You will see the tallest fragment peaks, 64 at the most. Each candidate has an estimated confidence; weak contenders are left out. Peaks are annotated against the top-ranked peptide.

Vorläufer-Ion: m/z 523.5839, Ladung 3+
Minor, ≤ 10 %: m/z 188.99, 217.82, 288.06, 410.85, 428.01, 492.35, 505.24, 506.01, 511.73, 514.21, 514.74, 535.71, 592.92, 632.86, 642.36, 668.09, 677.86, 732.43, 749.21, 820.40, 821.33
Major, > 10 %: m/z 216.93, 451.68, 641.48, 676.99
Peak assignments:
a2	188.99
b2	216.93
b3	288.06
y7 2+	410.85
y11 3+	428.01
y12 3+	451.68
y11 2+	641.48
y12 2+	676.99
b7	749.21
y7	820.40
y7 isotope	821.33
Sequence: SEAPNSYPPHNVEK, 90%
PTMs: none | Chemical formula: C68H101N19O24 | Mass error: +2.0 ppm | Bond coverage: 3 of 13 | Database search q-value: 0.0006 | Observed mass: 1567.730 Da | Order taken from the database: S1-E2, P4-Y7, P8-K14

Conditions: Digestion protease: trypsin. Mass spectrometer: LTQ Orbitrap Velos. Fragments were measured at unit resolution, so match them within 0.5 m/z.